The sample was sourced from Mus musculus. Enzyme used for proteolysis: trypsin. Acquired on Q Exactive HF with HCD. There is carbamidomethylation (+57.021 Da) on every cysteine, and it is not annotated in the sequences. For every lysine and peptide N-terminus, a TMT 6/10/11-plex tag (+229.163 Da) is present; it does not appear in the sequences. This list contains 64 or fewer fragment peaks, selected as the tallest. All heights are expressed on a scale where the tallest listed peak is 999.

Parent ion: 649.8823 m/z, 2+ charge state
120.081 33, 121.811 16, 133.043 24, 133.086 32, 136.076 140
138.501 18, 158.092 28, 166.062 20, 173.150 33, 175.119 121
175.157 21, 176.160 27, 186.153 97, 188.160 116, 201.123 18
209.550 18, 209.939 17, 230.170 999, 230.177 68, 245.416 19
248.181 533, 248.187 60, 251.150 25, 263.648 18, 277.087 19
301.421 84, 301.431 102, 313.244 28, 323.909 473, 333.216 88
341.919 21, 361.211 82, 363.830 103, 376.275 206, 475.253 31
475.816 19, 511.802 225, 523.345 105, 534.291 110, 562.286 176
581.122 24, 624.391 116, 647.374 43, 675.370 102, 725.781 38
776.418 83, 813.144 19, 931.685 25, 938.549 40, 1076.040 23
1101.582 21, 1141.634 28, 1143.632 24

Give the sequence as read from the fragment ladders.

The neutral mass is 1297.750 Da for the 2+ precursor at m/z 649.8823.

y ladder, starting at 19.018 for water plus a proton, read from the C-terminus:
y1 376.275: +357.257 = K(+229.16)
y2 523.345: +147.070 = F
y3 624.391: +101.046 = T
y? 938.549: +314.158 = a gap, not read here
Mass difference, last y ion to MH+: 360.21 = M with the terminal +229.16

b series, reading in from the N-terminus, initial value a proton (1.007):
b1 361.211: +360.204 = M with the terminal +229.16
b2 475.253: +114.042 = N
b3 562.286: +87.033 = S
b4 675.370: +113.084 = L/I
b5 776.418: +101.048 = T
Between the last b ion and the whole peptide (MH+ - H2O): 504.33 = possibly F + K(+229.16)

Peptide matched to the spectrum: MNSLTFK, computed mass 1297.747 Da. The masses do not tell L from I, so that choice is not read from the ladders.

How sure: firm
Ions assigned: 376.275 -> y1, 523.345 -> y2, 624.391 -> y3, 938.549 -> y6, 361.211 -> b1, 475.253 -> b2, 562.286 -> b3, 675.370 -> b4, 776.418 -> b5, 333.216 -> a1, 534.291 -> a3, 647.374 -> a4, 120.081 -> F immonium, 230.170 -> tag ion